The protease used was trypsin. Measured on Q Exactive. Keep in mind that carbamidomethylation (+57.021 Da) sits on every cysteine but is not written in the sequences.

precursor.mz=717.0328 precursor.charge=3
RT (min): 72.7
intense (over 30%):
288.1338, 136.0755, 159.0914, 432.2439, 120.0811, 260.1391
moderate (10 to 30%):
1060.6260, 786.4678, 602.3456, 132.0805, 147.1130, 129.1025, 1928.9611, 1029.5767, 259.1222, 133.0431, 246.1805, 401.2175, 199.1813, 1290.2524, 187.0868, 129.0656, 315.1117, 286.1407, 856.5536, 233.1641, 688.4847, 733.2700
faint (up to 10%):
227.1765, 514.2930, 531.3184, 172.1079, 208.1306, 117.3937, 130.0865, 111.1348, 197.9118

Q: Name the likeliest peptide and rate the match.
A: TWIIEPGCYGWALAVGEVK
Confidence: 0.99

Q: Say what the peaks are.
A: 288.1338 = b2 | 136.0755 = immonium Y | 159.0914 = immonium W | 432.2439 = y4 | 260.1391 = a2 | 786.4678 = y8 | 602.3456 = y6 | 147.1130 = y1 | 129.1025 = y1-H2O | 1029.5767 = y10 | 133.0431 = immonium C(cam) | 246.1805 = y2 | 401.2175 = b3 | 199.1813 = internal-II-CO | 315.1117 = internal-PGC | 286.1407 = internal-VGE | 227.1765 = internal-II | 514.2930 = b4 | 531.3184 = y5 | 130.0865 = y1-NH3

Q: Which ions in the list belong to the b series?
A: b2, b3 and b4.